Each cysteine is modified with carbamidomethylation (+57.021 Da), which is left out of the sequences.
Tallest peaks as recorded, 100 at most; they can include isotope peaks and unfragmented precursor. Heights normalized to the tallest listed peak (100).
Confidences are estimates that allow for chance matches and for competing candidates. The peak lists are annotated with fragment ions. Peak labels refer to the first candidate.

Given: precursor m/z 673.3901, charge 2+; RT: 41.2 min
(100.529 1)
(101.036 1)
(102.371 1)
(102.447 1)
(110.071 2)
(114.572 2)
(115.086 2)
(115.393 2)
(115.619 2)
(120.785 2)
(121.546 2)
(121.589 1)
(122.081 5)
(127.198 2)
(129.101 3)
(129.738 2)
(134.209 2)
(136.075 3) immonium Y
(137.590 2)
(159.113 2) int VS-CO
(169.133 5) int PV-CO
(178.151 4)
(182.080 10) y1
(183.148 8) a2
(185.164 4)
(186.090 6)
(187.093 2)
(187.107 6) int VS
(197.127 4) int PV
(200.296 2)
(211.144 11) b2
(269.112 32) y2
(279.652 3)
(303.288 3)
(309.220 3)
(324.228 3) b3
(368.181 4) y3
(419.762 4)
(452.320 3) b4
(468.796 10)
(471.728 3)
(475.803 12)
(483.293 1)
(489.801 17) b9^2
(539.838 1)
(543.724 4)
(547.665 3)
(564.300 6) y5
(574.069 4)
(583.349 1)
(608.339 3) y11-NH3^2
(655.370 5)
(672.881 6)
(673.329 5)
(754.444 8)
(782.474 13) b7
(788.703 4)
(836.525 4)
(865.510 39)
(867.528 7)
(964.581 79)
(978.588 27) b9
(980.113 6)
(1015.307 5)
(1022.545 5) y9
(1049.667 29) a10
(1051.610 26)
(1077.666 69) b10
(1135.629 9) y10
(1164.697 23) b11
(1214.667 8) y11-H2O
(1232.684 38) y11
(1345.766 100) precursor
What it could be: {"IPIKKSDPVVSY": "99%"}
Mods: none
Elemental formula: C63H104N14O18
Matched intensity: 60%
Cleavages seen: 8 of 11
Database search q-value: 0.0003
Protein: Elongation factor 2 (EEF2, P13639)
Position in protein: 568-579
Observed mass: 1344.766 Da

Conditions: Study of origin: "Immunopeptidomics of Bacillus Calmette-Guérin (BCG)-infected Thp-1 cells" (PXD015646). Recorded for this sample: organism: Homo sapiens infected with Mycobacterium bovis BCG; strain: THP-1; material: macrophage-like cells (PMA-differentiated); treatment: infection with BCG-GFP; extract: HLA class I-bound peptides (W6/32 immunoprecipitation); fraction: pooled odd HPLC fractions. Note that the peptides were measured with no protease digestion. Data were collected on Orbitrap Fusion Lumos.